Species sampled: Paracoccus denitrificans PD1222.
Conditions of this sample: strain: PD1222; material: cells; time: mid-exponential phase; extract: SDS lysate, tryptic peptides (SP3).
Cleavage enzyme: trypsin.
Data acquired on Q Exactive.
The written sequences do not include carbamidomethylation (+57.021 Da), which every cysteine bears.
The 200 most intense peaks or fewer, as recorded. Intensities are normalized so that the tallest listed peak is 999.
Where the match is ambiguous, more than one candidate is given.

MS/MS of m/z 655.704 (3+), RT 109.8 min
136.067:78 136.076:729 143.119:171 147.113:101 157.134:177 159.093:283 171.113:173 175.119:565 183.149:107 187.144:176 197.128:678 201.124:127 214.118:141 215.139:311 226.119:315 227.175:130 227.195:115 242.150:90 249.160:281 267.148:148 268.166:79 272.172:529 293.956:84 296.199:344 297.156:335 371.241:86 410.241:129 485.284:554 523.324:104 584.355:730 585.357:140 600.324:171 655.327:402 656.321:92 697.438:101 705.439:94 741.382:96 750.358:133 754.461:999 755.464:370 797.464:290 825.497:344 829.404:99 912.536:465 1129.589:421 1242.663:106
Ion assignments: y7 (754.461) | y5 (584.355) | b2-H2O (197.128) | y1 (175.119) | y4 (485.284) | y2 (272.172) | y9 (912.536) | y11 (1129.589) | y7 isotope (755.464) | y8 (825.497) | b3-H2O (296.199) | int(PGAA) (297.156) | int(PGA) (226.119) | b2 (215.139) | a2 (187.144) | int(LG) (171.113) | int(LG-CO) (143.119) | int(VN) (214.118) | y5 isotope (585.357) | int(LL) (227.175) | int(VNVP) (410.241) | int(TV) (201.124) | y12 (1242.663) | int(PGAALL) (523.324) | y6 (697.438) | b8-H2O (705.439) | int(AGL) (242.150) | y3 (371.241)
Peptide: LTVPGAALLGCSAGLVNVPR (99%)
Modifications: only the fixed ones; Formula: C86H149N25O25S; Explained intensity: 72%; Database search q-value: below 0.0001; Source protein: Electron transfer flavoprotein-ubiquinone oxidoreductase (Pden_0425, A1AZ45); Protein positions: 313-332; Neutral mass: 1964.090 Da; Order not shown by the fragments: L1-T2, V3-L8, G10-C11